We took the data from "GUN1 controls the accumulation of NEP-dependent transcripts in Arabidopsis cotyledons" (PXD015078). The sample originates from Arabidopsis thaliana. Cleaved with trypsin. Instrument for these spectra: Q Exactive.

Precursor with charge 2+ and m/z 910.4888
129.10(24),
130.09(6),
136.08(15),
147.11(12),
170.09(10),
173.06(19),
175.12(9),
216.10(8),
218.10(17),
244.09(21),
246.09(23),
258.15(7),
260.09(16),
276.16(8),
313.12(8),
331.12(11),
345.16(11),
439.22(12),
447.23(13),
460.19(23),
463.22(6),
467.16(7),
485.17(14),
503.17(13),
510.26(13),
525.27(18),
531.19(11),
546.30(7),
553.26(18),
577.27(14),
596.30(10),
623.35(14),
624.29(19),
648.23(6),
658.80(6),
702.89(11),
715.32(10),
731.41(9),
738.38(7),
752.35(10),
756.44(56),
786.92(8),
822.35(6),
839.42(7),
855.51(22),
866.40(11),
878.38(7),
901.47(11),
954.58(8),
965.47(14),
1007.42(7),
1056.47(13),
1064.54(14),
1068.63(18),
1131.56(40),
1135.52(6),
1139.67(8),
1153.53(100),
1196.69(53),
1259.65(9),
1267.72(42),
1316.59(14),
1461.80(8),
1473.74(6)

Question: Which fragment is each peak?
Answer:
mz,ion
175.12,y1+ +R
447.23,y4+ +ASN
546.30,y5+ +V
756.44,y7+ +PL
855.51,y8+ +V
954.58,y9+ +V
1068.63,y10+ +N
1139.67,y11+ +A
1196.69,y12+ +G
1267.72,y13+ +A
702.89,y14++ +H
1461.80,y15+ +G
731.41,y15++
553.26,b5+
624.29,b6+ +A
752.35,b8+ +GA
866.40,b9+ +N
965.47,b10+ +V
1064.54,b11+ +V
786.92,y16-NH3++
525.27,a5+
596.30,a6+
258.15,int VAS

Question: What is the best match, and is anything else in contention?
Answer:
* VMQGHAGANVVPLVASNR [secure]

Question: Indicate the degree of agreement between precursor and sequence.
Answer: The calculated m/z is 910.4834, so the error is +5.9 ppm.

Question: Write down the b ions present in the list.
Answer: b5, b6, b8, b9, b10 and b11.